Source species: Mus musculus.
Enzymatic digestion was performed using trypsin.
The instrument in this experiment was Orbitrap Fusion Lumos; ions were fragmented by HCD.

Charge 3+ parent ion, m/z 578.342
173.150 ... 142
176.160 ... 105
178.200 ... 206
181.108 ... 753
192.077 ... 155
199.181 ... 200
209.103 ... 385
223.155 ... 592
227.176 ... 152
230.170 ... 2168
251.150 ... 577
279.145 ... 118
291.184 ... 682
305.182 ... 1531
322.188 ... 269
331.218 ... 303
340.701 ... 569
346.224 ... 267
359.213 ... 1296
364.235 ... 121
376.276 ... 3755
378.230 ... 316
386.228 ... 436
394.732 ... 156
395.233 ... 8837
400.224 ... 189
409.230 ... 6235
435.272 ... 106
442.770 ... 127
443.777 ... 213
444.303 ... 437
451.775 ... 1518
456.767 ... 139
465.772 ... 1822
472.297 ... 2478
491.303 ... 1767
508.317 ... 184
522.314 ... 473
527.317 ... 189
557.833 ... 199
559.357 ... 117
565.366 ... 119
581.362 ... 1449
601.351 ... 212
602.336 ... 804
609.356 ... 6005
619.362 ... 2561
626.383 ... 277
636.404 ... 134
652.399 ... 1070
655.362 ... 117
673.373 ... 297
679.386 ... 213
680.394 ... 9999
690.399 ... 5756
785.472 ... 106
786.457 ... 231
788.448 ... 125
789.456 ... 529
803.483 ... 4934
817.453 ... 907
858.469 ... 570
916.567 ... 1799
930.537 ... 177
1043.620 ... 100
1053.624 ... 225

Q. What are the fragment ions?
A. y1 = 376.276, y2 = 491.303, y3 = 619.362, y4 = 690.399, y5 = 803.483, y6 = 916.567, y7 = 1053.624, y7++ = 527.317, b1 = 359.213, b2 = 472.297, b3 = 609.356, b3++ = 305.182, b4 = 680.394, b4++ = 340.701, b5 = 817.453, b5++ = 409.230, b6 = 930.537, b6++ = 465.772, b7 = 1043.620, b7++ = 522.314, b8++ = 557.833, y3-H2O = 601.351, y3-NH3 = 602.336, y4-NH3 = 673.373, y5-H2O = 785.472, y5-NH3 = 786.457, b5-H2O++ = 400.224, b6-H2O++ = 456.767, a1 = 331.218, a2 = 444.303, a3 = 581.362, a4 = 652.399, a5 = 789.456, int(HA-CO) = 181.108, int(LL-CO) = 199.181, int(HA) = 209.103, int(LH-CO) = 223.155, int(LL) = 227.176, int(LH) = 251.150, int(LHA) = 322.188, int(HLL) = 364.235, int(AHLL) = 435.272, tag ion = 230.170

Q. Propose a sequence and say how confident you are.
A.
1) (+229.16)-ELHAHLLAQDK(+229.16), very strong, 99%

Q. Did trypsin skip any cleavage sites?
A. No site was missed.

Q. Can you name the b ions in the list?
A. b1, b2, b3, b4, b5, b6, b7 and b8.

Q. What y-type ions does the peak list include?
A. y1, y2, y3, y4, y5, y6 and y7.